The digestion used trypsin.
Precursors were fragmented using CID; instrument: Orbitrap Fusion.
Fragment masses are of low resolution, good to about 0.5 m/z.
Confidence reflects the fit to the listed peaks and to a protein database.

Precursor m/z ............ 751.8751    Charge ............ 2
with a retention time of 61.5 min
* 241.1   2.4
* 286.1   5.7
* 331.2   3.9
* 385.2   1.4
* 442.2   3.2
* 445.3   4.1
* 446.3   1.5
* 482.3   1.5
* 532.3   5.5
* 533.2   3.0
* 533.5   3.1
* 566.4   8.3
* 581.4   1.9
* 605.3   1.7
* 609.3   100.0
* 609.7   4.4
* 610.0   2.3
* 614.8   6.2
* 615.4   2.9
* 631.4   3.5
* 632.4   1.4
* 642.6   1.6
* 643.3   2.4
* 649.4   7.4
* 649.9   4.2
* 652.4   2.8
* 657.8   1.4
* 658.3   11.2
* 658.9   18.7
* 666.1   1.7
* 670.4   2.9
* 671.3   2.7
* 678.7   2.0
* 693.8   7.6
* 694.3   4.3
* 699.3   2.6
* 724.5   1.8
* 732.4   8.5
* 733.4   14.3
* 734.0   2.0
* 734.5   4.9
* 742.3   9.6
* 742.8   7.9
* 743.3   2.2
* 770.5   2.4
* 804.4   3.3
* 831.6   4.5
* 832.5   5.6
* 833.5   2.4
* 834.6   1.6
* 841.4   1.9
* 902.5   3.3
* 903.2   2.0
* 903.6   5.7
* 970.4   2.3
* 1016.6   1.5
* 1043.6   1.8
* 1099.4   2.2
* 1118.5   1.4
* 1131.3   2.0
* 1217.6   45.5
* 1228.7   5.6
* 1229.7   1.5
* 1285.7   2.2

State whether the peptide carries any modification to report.
Yes, the peptide bears carbamidomethylation on C6.

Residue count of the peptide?
Length: 15 residues.

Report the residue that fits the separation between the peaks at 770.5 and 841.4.
Measured gap 70.9 versus residue mass 71.0: a match to alanine (A).

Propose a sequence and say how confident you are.
SVVPGC(+57.02)VAAEEGTVK [99%]

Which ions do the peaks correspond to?
733.4 is y7, 804.4 is y8, 903.6 is y9, 532.3 is y10²⁺, 1217.6 is y12, 609.3 is y12²⁺, 658.9 is y13²⁺, 286.1 is b3, 699.3 is b7, 770.5 is b8, 841.4 is b9, 970.4 is b10, 1099.4 is b11

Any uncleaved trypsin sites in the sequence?
No missed sites.

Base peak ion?
Ion y12²⁺ is the peak at m/z 609.3: the last 12 residues (PGCVAAEEGTVK), charge 2+.